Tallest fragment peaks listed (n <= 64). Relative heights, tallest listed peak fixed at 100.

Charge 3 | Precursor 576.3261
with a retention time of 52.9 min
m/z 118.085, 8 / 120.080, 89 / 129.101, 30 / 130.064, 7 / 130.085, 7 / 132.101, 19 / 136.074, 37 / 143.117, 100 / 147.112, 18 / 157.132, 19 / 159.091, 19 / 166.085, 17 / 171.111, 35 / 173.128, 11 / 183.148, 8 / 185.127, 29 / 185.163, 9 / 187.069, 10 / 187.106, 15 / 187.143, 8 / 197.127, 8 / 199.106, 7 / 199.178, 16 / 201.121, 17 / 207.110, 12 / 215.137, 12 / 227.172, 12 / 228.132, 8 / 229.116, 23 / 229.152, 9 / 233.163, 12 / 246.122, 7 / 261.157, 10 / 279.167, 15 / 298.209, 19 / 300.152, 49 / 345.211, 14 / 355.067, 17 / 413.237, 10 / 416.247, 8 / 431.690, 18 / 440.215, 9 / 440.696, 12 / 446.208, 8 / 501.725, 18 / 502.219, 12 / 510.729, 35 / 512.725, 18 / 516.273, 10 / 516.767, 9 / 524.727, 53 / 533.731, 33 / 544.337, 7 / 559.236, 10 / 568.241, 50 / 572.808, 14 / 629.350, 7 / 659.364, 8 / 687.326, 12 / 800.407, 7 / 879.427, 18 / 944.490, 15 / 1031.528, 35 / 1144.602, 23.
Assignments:
mz,ion
147.11,y1
345.21,y3
416.25,y4
544.34,y5
659.36,y6
1031.53,y10
516.27,y10 2+
1144.60,y11
572.81,y11 2+
629.35,y12 2+
171.11,b2
129.10,y1-H2O
130.09,y1-NH3
143.12,a2
298.21,internal-AIL
300.15,internal-IDA
413.24,internal-IIDA
Rank 1: GIIDAILDGSIDKAPTK, almost certain
Formula: C76H131N19O26
Theoretical neutral mass: 1725.9513 Da
Observed mass: 1725.956 Da
Order not shown by the fragments: G1-I2, I3-A5, D8-I11, P15-T16

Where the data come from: Recorded for this sample: organism: human gut metagenome; material: feces (ex vivo cultured gut microbiota). Digested with trypsin. Fragmentation by HCD; spectra measured on Orbitrap Exploris 480.